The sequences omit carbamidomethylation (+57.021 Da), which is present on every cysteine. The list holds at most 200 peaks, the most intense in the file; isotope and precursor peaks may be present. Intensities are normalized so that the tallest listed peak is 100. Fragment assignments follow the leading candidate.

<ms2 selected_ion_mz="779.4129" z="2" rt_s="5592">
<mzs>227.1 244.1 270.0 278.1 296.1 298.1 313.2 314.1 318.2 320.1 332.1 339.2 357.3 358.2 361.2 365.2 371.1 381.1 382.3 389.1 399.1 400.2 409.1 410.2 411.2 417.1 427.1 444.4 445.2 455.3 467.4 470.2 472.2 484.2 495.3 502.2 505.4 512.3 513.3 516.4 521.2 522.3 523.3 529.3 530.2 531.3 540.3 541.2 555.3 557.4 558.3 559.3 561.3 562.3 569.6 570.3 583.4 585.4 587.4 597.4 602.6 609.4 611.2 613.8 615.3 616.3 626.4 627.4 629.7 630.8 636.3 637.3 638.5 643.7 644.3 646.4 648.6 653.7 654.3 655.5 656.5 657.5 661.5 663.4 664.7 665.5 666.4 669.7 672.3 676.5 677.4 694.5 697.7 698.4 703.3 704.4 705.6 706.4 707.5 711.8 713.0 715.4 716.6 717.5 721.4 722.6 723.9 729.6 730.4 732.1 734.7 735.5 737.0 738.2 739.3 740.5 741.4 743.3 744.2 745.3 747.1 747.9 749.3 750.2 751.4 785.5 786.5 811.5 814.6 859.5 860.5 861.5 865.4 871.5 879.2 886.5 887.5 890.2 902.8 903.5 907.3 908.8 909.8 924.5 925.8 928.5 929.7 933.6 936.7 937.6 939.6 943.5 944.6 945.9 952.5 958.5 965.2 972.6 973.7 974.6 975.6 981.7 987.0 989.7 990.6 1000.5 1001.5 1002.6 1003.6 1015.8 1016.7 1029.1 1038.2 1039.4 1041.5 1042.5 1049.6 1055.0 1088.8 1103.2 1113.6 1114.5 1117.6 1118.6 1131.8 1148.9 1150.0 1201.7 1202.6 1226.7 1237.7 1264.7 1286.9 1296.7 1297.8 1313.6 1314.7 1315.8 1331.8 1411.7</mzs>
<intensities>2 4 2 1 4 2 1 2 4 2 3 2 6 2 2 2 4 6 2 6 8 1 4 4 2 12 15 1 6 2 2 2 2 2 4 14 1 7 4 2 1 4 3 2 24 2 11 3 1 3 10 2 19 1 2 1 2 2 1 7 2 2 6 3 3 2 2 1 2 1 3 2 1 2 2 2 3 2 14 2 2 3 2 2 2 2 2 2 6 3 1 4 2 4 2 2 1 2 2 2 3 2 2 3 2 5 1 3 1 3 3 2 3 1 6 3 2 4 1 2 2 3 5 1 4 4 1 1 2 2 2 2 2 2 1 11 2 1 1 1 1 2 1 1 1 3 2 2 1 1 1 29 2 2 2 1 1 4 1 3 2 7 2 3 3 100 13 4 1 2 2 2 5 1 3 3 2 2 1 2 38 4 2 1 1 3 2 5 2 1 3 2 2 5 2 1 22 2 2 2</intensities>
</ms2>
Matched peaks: 244.1 -> y2; 357.3 -> y3; 561.3 -> y5; 676.5 -> y6; 886.5 -> y8; 943.5 -> y9; 1000.5 -> y10; 1113.6 -> y11; 332.1 -> b3; 445.2 -> b4; 558.3 -> b5; 615.3 -> b6; 672.3 -> b7; 785.5 -> b8; 1201.7 -> b12; 1314.7 -> b13; 314.1 -> b3-H2O; 427.1 -> b4-H2O; 540.3 -> b5-H2O; 597.4 -> b6-H2O; 654.3 -> b7-H2O; 417.1 -> a4; 530.2 -> a5; 541.2 -> b5-H2O M+1; 559.3 -> b5 M+1; 562.3 -> y5 M+1; 677.4 -> y6 M+1; 786.5 -> b8 M+1; 887.5 -> y8 M+1; 944.6 -> y9 M+1; 1001.5 -> y10 M+1; 1114.5 -> y11 M+1; 1202.6 -> b12 M+1; 1315.8 -> b13 M+1
Candidates, best first:
- EDSIIGGIPDGFIPK [0.99]
Molecular formula: C71H112N16O23; Theoretical neutral mass: 1556.8086 Da; Bond coverage: 10 of 14; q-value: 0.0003; Protein: YqaJ viral recombinase domain-containing protein (mhp235, Q601G7); Residues: 120-134; Species: Mesomycoplasma hyopneumoniae

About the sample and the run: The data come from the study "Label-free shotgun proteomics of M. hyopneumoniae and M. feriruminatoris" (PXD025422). The study's record names Mesomycoplasma hyopneumoniae 232 and Mycoplasma feriruminatoris. The sample: strain: 232; material: cells; medium: Hayflick medium without glucose with 0.5% sodium pyruvate; time: 48 h growth. Protein cleavage by trypsin. The mass spectrometer used was LTQ Orbitrap Velos, with CID as the fragmentation method. Expect fragment mass errors of up to 0.5 m/z.